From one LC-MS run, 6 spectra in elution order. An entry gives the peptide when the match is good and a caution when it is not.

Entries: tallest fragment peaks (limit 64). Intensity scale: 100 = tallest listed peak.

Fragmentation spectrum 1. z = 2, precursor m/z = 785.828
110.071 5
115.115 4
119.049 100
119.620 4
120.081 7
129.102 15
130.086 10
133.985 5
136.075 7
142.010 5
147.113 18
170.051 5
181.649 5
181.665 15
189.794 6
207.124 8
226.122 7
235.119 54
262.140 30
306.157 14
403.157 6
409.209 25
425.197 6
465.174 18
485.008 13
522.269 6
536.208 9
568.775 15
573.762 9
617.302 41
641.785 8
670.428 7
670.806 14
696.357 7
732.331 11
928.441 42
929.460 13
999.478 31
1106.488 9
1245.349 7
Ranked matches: no confident match

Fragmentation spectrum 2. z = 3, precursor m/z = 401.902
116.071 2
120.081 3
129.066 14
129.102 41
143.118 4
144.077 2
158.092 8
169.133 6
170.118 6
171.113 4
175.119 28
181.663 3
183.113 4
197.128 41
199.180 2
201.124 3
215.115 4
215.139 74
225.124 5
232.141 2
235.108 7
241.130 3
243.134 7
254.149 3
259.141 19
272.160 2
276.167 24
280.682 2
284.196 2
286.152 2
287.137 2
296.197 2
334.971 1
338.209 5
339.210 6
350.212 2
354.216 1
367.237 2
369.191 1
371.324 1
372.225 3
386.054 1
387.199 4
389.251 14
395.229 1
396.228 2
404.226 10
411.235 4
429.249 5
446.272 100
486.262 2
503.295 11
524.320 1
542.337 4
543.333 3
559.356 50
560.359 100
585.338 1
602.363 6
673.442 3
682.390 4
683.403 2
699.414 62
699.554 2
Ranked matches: not identified

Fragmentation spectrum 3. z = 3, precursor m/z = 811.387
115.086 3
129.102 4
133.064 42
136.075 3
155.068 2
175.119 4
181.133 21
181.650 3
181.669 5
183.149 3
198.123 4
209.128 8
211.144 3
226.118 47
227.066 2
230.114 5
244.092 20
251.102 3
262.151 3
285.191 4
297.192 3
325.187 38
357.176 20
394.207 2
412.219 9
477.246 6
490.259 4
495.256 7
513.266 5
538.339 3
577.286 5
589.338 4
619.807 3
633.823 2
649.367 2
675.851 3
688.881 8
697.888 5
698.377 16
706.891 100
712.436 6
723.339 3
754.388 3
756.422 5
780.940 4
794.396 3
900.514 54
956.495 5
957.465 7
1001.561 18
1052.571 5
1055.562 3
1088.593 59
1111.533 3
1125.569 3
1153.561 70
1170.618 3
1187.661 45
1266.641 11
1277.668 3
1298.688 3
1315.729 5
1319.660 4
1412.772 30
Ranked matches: unidentified

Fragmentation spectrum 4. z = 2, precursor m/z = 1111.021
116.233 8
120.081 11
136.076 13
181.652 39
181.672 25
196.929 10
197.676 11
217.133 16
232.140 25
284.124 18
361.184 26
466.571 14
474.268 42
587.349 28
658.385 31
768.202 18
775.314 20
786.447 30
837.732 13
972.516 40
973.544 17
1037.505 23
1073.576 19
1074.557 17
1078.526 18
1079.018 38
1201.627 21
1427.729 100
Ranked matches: no peptide assigned

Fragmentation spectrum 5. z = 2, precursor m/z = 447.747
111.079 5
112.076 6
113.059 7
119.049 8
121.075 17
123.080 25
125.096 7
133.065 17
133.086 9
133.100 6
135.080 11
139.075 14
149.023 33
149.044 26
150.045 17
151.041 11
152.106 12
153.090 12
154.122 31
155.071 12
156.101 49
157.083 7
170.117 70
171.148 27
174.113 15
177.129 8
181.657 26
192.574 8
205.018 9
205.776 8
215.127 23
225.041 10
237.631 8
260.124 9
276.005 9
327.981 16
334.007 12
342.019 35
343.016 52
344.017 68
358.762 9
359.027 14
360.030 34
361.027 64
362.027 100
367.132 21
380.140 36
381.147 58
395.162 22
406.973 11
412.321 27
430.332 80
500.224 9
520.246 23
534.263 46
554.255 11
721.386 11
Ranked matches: unknown

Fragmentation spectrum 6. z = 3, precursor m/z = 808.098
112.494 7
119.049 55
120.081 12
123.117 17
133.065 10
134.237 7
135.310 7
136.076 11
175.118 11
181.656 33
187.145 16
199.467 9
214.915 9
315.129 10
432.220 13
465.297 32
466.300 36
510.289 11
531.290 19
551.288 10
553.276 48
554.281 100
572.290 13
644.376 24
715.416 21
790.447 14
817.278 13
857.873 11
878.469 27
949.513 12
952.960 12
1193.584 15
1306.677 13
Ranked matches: unassigned
Some peaks fit a peptide that may have been co-isolated: TIDQALGGVLFIDEAYALVQER [z=3] - y1 175.12, y3 432.22, y4 531.29, y5 644.38, y7 878.47, y8 949.51, y10 1193.58

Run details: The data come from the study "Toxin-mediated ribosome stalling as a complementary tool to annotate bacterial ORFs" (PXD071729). In terms of species, the sample is from Mycobacterium tuberculosis H37Rv. Digestion enzyme: trypsin. Instrument for these spectra: Orbitrap Eclipse.